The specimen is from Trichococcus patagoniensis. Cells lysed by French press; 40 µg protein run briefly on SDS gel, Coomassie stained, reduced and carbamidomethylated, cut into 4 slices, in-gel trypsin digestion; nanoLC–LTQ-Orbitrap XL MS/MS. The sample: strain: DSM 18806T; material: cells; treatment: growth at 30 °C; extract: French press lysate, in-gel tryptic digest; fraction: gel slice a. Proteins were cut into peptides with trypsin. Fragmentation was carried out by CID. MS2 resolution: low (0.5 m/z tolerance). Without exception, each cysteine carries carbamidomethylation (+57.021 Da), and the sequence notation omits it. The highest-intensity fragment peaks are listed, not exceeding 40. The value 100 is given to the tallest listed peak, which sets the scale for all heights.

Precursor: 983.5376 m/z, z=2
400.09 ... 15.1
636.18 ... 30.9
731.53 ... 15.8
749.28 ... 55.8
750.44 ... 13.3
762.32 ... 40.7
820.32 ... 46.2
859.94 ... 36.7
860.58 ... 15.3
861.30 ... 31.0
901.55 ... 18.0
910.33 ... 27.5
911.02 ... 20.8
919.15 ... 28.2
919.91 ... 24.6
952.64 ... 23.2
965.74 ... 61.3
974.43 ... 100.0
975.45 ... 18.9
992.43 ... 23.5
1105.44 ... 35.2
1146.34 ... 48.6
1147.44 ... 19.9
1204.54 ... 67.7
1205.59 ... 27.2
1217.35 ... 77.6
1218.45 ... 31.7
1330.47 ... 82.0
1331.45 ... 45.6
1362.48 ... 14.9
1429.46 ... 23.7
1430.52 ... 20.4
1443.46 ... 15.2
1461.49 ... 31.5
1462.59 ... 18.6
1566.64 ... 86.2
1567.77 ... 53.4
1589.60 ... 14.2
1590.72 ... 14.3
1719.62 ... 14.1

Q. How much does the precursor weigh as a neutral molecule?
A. 1965.061 Da, obtained as 2 × (m/z − 1.00728).

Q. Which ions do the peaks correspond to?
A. y7 = 762.32; y8 +V = 861.30; y11 +GDI = 1146.34; y12 +A = 1217.35; y13 +I = 1330.47; y14 +V = 1429.46; y15 +H = 1566.64; b4 = 400.09; b6 +HV = 636.18; b7 +I = 749.28; b8 +A = 820.32; b10 +GD = 992.43; b11 +I = 1105.44; b12 +V = 1204.54; b14 +GT = 1362.48; b15^2 +V = 731.53; b16 +Q = 1589.60; b17^2 +E = 859.94; b18^2 or y18-H2O^2 = 910.33; b7+i = 750.44; y11+i = 1147.44; b12+i = 1205.59; y12+i = 1218.45; y13+i = 1331.45; y14+i = 1430.52; y15+i = 1567.77; b16+i = 1590.72

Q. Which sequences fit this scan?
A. {"KVGDHVIAGDIVGTVQETK": "99%"}

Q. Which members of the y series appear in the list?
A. y7, y8, y11, y12, y13, y14 and y15.

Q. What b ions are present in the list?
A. b4, b6, b7, b8, b10, b11, b12, b14, b15, b16 and b17.